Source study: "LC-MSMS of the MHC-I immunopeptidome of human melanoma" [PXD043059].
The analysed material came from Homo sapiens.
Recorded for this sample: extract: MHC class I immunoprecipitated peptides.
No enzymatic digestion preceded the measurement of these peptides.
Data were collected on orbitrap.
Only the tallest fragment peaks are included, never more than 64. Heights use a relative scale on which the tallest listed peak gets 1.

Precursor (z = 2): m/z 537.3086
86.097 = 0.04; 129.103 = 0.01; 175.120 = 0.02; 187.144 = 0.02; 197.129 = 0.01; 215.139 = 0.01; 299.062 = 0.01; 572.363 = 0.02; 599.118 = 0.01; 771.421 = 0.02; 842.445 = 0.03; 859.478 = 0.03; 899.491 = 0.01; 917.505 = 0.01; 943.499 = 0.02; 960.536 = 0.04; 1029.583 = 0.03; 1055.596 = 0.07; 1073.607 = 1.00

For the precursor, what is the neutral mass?
Taking the proton mass 1.00728 off the m/z and then multiplying by 2 gives 1072.603 Da.

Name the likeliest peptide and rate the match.
LTASEIRQR
How sure: firm, 99%

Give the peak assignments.
p at 1073.607, imm(L/I) at 86.097, y8 at 960.536, y7-17 at 842.445, y7 at 859.478, y1 at 175.120, y4 at 572.363, a2 at 187.144, y8-17 at 943.499, b2 at 215.139, b8 at 899.491, b2-18 at 197.129

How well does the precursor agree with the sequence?
The calculated m/z comes out at 537.3067, for an error of +3.5 ppm.

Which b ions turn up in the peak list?
b2 and b8.

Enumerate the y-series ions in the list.
y1, y4, y7 and y8.